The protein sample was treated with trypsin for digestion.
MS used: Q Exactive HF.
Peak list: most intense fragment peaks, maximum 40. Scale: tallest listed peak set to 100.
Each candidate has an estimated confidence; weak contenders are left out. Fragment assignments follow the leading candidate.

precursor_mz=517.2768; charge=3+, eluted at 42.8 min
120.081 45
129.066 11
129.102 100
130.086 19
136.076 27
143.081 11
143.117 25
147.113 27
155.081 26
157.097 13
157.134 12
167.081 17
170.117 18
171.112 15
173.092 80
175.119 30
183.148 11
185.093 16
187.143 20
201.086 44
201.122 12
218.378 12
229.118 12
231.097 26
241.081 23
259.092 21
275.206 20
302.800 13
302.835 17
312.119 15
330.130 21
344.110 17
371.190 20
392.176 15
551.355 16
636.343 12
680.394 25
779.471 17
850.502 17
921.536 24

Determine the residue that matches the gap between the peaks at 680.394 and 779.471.
The peaks are 99.077 apart, matching valine (V) with residue mass 99.068.

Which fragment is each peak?
147.113 is y1, 275.206 is y2, 551.355 is y4, 680.394 is y5, 779.471 is y6, 850.502 is y7, 921.536 is y8, 201.086 is b2, 330.130 is b3, 129.102 is y1-18, 130.086 is y1-17, 312.119 is b3-18, 173.092 is a2, 371.190 is int(EAVA), 136.076 is Y immonium

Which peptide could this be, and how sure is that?
AEEEAVAAVEYIKK
Match confidence: 0.99